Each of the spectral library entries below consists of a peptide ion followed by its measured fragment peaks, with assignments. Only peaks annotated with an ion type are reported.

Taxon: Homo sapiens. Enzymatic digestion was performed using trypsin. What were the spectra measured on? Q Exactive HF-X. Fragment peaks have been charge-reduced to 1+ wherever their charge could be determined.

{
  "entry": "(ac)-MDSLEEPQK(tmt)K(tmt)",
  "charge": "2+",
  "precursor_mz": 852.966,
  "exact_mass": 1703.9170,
  "MZ": [1216.735,1087.693,1069.681,958.649,733.537,489.203,471.193,376.277,376.118,358.108,348.124,289.086,230.171,174.059],
  "i": [219,289,129,235,136,94,228,337,388,422,171,340,999,214],
  "annotation": ["y6","y5","y5-H2O","y4","y2","b4","b4-H2O","y1","b3","b3-H2O","a3","b2","intact tag","b1"]
}
ID confidence: 99%

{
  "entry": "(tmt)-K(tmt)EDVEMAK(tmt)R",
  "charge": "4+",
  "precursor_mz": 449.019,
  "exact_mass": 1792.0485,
  "MZ": [1059.610,1031.614,930.568,831.499,734.455,586.389,559.435,481.786,230.171,175.119,158.093,112.087,104.053,102.055],
  "i": [289,87,113,626,191,58,62,94,999,392,57,66,128,74],
  "annotation": ["b5","a5","b4","b3","y4","y3-NH3","a1","y6(2+)","intact tag","y1","y1-NH3","immonium R-NH3","immonium M","immonium E"]
}
ID confidence: 99%

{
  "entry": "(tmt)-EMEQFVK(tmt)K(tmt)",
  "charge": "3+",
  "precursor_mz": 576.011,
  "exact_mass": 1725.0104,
  "MZ": [1726.021,1367.817,1350.750,1236.775,1107.732,979.673,894.426,832.604,747.356,733.536,619.298,490.255,376.277,359.214,331.219,230.171,120.081],
  "i": [999,78,48,35,82,49,75,58,95,64,85,53,122,140,66,495,84],
  "annotation": ["p","y7","b7","y6","y5","y4","b5","y3","b4","y2","b3","b2","y1","b1","a1","intact tag","immonium F"]
}
ID confidence: 99%